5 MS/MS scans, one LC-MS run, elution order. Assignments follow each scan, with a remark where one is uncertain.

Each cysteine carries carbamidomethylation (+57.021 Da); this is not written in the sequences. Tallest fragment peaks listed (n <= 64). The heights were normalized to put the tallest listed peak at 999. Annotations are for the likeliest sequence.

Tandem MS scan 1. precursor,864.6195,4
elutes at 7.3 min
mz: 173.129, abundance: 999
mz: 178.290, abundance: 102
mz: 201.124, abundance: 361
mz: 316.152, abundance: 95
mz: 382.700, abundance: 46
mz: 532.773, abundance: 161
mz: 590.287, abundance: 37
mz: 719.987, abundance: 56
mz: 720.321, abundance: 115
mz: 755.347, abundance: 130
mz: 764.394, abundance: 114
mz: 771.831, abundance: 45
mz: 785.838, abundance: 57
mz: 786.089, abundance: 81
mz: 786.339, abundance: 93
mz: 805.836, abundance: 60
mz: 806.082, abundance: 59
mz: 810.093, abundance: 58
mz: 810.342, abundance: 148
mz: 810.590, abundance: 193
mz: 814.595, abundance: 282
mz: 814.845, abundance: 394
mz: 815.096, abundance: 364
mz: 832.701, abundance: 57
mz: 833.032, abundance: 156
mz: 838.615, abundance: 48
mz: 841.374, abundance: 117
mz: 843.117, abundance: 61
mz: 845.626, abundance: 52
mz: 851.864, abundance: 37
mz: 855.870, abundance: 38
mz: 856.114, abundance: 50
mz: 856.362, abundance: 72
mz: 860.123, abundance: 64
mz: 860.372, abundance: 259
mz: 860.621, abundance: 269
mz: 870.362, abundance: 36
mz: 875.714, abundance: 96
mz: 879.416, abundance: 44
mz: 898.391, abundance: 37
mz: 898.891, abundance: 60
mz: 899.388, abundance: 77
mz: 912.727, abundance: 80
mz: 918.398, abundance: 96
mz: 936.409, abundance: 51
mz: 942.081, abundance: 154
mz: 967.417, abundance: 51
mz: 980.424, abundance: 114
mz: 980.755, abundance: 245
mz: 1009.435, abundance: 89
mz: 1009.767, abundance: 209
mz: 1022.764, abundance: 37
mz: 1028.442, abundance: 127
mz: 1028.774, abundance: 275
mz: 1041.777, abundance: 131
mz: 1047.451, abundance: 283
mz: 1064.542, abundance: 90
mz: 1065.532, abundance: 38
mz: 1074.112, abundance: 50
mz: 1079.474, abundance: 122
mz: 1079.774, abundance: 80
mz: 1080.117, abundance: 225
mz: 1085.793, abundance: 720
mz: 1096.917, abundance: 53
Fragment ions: a2+ at 173.13, y31+++ at 1085.79, y31++++ isotope at 814.85, y31++++ 2nd isotope at 815.10, b2+ at 201.12, y30+++ at 1047.45, y31++++ at 814.60, y29+++ isotope at 1028.77, parent-NH3++++ isotope at 860.62, parent-NH3++++ at 860.37, y27+++ isotope at 980.76, y28+++ isotope at 1009.77, y10++ at 532.77, y23+++ isotope at 833.03, y26+++ at 942.08, y14++ at 755.35, y29+++ at 1028.44, y20++ at 1079.47, y16++ at 841.37, y20+++ isotope at 720.32, y27+++ at 980.42, y7+ at 764.39, y24+++ at 875.71, y25+++ at 918.40, b3+ at 316.15, y30++++ 2nd isotope at 786.34, y10+ at 1064.54, y28+++ at 1009.44, y30++++ isotope at 786.09, y17++ 2nd isotope at 899.39, parent-H2O++++ at 860.12, y17++ isotope at 898.89, y30++++ at 785.84, y23+++ at 832.70, y20+++ at 719.99, y7++ at 382.70, y8+ at 879.42, y17++ at 898.39, y11++ at 590.29
Best hit: SLN(+0.98)GGSDAQESNHPQHNGDSNEDGKDSREASSK
Confidence: fairly confident, 90%
Close rivals: nothing close
Molecular formula: C133H207N47O62
Precursor mass error: -0.0 ppm
Explained intensity: 79%
Residues whose order the peaks leave open: S1-L2, S11-H13, P14-H16, G18-D19, S20-E22, G24-K25, S27-K33

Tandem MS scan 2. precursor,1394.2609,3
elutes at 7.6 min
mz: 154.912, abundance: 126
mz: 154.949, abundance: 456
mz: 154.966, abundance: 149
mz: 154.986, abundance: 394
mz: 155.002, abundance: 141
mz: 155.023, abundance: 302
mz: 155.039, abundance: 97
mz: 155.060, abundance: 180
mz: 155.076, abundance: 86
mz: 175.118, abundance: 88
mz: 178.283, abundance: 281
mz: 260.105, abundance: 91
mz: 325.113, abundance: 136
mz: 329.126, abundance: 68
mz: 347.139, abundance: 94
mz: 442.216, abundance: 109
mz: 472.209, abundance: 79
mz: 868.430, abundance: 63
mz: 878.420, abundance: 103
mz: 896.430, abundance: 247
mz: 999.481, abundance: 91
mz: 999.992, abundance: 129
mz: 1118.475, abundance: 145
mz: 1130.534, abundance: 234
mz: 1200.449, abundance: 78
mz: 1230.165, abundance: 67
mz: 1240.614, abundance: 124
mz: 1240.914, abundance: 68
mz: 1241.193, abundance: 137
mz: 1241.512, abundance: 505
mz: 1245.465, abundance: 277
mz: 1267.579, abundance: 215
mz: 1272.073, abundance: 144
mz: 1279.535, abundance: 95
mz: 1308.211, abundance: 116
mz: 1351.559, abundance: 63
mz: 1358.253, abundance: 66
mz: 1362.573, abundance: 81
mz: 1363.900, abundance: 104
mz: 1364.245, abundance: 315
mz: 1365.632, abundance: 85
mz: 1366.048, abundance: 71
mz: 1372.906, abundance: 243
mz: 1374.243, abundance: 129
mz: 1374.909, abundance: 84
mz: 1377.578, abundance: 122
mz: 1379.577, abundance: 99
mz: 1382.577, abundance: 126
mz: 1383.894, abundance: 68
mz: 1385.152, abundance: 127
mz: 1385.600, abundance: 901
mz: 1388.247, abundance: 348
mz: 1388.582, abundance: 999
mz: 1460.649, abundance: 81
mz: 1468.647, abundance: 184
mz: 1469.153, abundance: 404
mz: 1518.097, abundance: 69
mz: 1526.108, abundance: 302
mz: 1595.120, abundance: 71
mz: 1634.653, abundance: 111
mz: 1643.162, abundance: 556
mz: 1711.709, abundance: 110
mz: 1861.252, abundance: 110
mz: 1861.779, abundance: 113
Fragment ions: parent-NH3+++ at 1388.58, y27++ at 1643.16, b26++ isotope at 1469.15, parent-H2O+++ at 1388.25, y25++ at 1526.11, y9+ at 1245.47, b8+ at 896.43, b10+ at 1130.53, b23++ at 1267.58, b26++ at 1468.65, y27-NH3++ at 1634.65, y28++ at 1711.71, y31++ at 1861.25, b4-H2O+ at 442.22, b8-H2O+ at 878.42, b3+ at 347.14, b2+ at 260.11, y1+ at 175.12, y3+ at 472.21, y19++ at 1200.45, b3-H2O+ at 329.13, a8+ at 868.43
Best hit: MQSLPTTHPHPHSSSRPQSHTSN(+0.98)QCNQCTCSHHCR
Confidence: tentative, 40%
Close rivals: MQSLPTTHPHPHSSSRPQSHTSNQCN(+0.98)QCTCSHHCR (doubtful, 35%); MQSLPTTHPHPHSSSRPQ(+0.98)SHTSNQCNQCTCSHHCR (doubtful, 10%)

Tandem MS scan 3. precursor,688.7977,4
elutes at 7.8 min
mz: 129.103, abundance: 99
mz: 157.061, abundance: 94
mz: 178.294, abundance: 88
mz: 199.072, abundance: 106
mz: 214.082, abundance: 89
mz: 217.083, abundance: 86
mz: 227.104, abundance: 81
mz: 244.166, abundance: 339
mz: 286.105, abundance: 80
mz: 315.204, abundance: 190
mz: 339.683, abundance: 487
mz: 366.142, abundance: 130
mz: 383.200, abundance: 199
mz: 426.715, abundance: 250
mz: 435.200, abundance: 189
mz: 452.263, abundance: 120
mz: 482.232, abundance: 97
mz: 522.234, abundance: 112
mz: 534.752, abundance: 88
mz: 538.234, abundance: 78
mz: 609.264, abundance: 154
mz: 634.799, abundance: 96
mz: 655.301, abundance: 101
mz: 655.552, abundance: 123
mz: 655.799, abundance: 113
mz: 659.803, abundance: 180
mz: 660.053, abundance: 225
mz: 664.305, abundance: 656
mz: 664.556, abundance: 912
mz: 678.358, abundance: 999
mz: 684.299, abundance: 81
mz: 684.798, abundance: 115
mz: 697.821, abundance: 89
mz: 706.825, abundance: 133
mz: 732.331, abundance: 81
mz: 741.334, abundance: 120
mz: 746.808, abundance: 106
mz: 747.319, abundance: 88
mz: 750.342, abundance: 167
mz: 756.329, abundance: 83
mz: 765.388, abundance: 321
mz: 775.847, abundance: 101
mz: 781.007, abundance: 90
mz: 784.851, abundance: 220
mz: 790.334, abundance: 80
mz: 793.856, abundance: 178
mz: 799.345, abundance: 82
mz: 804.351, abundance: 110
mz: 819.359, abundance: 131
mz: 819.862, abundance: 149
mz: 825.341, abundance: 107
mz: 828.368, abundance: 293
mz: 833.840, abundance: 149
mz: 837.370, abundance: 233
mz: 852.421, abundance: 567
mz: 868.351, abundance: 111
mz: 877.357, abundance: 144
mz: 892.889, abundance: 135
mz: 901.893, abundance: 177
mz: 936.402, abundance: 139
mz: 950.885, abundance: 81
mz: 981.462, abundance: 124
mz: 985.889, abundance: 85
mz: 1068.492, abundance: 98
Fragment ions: y6+ at 678.36, parent-H3PO4++++ isotope at 664.56, parent-H3PO4++++ at 664.31, y8+ at 852.42, y6++ at 339.68, y2+ at 244.17, y7+ at 765.39, y8++ at 426.72, b18-H3PO4++ at 837.37, y7++ at 383.20, y3+ at 315.20, int. PEHA at 435.20, b17-H3PO4++ at 793.86, b19-H3PO4++ at 901.89, b16-H3PO4++ at 750.34, b17-H2O++ at 833.84, b18-H2O++ at 877.36, b15-H3PO4++ at 706.83, y9+ at 981.46, y4+ at 452.26, y14-H2O++ at 684.80, b15-H2O++ at 746.81, int. SE-H2O at 199.07, y1-H2O+ at 129.10, y10+ at 1068.49, y9-H2O++ at 482.23, b13-H3PO4++ at 634.80, b3-H2O+ at 214.08, y10++ at 534.75, int. SE at 217.08, b20-NH3++ at 985.89, b19++ at 950.89, parent-H2O++++ at 684.30, int. PE at 227.10, b16-H2O++ at 790.33
Best hit: SGSSSKERGPS(+79.97)PEGSSSSESSPEHAPK
Confidence: tentative, 40%
Close rivals: SGS(+79.97)SSKERGPSPEGSSSSESSPEHAPK (doubtful, 10%); S(+79.97)GSSSKERGPSPEGSSSSESSPEHAPK (doubtful, 10%); SGSSS(+79.97)KERGPSPEGSSSSESSPEHAPK (doubtful, 10%)

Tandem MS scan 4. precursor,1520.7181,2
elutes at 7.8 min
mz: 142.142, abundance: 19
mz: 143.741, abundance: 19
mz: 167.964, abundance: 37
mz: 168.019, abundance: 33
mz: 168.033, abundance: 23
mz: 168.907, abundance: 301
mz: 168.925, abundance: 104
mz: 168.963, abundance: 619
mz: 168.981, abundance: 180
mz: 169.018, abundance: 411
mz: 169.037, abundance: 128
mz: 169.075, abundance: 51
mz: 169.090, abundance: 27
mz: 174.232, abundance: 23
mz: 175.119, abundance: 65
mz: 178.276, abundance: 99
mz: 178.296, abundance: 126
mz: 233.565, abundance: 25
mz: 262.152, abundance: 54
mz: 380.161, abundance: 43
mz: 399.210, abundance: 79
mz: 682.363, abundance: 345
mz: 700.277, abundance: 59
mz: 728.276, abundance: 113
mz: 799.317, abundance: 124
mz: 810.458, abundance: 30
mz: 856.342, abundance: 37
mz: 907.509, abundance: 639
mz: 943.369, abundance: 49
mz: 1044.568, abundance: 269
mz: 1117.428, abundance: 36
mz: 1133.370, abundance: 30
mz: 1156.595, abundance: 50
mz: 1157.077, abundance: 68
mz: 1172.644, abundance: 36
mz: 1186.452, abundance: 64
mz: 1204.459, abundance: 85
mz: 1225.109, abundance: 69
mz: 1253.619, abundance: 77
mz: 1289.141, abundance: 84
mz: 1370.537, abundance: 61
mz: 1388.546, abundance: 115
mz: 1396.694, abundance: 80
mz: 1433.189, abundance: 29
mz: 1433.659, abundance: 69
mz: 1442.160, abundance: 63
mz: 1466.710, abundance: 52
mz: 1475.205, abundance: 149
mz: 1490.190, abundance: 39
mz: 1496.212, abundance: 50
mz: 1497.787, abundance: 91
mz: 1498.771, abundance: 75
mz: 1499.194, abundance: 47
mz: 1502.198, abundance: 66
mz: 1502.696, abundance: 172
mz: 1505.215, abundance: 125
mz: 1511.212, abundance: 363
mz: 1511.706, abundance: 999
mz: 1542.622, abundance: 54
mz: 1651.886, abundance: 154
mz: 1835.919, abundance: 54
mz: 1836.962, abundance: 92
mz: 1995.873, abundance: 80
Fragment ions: parent-NH3++ at 1511.71, y8+ at 907.51, parent-H2O++ at 1511.21, y6+ at 682.36, y9+ at 1044.57, y15+ at 1651.89, b8+ at 799.32, b15+ at 1388.55, b7+ at 728.28, b13+ at 1204.46, y26++ at 1289.14, y28++ at 1396.69, b21+ at 1995.87, y3+ at 399.21, y25++ at 1253.62, y24++ at 1225.11, y1+ at 175.12, b13-H2O+ at 1186.45, b15-H2O+ at 1370.54, b17+ at 1542.62, y2+ at 262.15, y23++ at 1156.60, b10+ at 943.37, b9+ at 856.34, b12+ at 1117.43, y7+ at 810.46
Best hit: SCSQAGHAGSSSSPSPGPPMKHPKPSVHSR at M+1
Confidence: confident, 99%
Close rivals: nothing close
Molecular formula: C125H199N43O42S2
Explained intensity: 53%
Residues whose order the peaks leave open: S1-C2, S3-Q4, P14-S15, P16-G17, P18-K21, P25-V27

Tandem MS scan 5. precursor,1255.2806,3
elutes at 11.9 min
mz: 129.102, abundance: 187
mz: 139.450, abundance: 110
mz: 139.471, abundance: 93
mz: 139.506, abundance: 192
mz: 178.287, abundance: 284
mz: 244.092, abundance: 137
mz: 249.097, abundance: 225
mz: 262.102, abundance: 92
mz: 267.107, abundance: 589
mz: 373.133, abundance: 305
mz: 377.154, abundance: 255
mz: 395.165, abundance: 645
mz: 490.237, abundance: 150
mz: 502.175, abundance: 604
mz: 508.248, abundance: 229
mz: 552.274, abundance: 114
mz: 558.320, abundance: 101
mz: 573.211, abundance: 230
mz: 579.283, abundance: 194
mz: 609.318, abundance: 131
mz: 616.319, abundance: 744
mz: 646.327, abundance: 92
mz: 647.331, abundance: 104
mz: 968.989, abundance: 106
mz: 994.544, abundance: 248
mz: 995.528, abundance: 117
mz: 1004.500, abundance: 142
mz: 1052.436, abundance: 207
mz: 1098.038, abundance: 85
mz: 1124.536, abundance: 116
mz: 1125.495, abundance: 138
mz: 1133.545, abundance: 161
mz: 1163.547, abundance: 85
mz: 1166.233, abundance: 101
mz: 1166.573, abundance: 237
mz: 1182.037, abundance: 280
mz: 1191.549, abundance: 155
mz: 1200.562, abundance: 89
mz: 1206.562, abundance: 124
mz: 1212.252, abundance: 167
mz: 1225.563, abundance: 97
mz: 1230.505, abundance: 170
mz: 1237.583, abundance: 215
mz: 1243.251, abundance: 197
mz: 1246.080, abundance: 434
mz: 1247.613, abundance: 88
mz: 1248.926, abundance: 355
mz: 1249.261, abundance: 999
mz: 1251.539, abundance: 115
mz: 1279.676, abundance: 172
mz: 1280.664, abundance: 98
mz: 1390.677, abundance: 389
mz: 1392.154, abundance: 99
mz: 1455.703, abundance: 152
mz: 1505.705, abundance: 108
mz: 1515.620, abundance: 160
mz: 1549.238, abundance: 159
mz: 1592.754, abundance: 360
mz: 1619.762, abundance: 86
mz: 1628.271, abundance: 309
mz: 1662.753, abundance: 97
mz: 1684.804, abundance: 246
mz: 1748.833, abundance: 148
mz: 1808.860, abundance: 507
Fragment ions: parent-NH3+++ at 1249.26, b3+ at 395.17, b2+ at 267.11, b35++ at 1808.86, y27++ at 1390.68, y31++ at 1592.75, parent-H2O+++ at 1248.93, y32++ at 1628.27, b3-H2O+ at 377.15, y33++ at 1684.80, y34+++ isotope at 1166.57, b4+ at 508.25, b2-H2O+ at 249.10, b5+ at 579.28, y1-H2O+ at 129.10, y30++ at 1549.24, b4-H2O+ at 490.24, y34++ at 1748.83, y11-NH3+ at 1125.50, int. SSS-H2O at 244.09, y29++ at 1505.71, y34+++ at 1166.23, int. SSS at 262.10, y32-NH3++ at 1619.76, y21++ at 1098.04
Best hit: EHQLASSTEPASSSRPPSQPPVPRPEHCEGAAAGLK at M+1
Confidence: tentative, 60%
Close rivals: nothing close

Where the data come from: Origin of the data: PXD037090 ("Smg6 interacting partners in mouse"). Derived from Mus musculus. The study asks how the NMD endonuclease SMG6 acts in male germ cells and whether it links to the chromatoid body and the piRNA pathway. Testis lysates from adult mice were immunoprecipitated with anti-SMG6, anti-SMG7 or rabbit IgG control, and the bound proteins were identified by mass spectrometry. Experimental condition: material: chromatoid body from testis; genotype: control (Smg6 floxed, Ngn3-Cre negative); extract: DDX4 immunoprecipitation (chromatoid body isolation). Proteolysis was carried out with trypsin. Fragmentation was carried out by HCD, with LTQ Orbitrap Elite as the instrument.